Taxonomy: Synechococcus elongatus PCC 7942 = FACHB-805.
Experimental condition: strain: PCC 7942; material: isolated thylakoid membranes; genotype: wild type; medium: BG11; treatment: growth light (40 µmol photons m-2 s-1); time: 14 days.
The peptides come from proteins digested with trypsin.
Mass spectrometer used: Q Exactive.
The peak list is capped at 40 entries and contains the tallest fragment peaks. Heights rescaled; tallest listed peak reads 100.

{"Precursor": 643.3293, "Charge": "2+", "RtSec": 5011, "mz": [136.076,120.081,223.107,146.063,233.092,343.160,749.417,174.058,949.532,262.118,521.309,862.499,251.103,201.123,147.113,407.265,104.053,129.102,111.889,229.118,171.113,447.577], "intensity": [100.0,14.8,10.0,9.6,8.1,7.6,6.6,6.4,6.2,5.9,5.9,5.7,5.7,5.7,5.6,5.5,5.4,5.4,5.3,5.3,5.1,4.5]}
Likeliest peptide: (+42.01)-MYSLDINFLK - 0.99
PTMs: acetylation on the N-terminus
Theoretical neutral mass: 1284.6424 Da
Explained intensity: 94%
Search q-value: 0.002
Neutral mass: 1284.644 Da
Labelled peaks:
m/z 136.076: Imm-Y
m/z 120.081: Imm-F
m/z 223.107: int(YS-CO)
m/z 146.063: a1
m/z 233.092: int(YS-H2O)
m/z 343.160: int(DIN)
m/z 749.417: y6
m/z 174.058: b1
m/z 949.532: y8
m/z 262.118: int(NF)
m/z 521.309: y4
m/z 862.499: y7
m/z 251.103: int(YS)
m/z 201.123: int(SL)
m/z 147.113: y1
m/z 407.265: y3
m/z 104.053: Imm-M
m/z 129.102: y1-H2O
m/z 229.118: int(LD)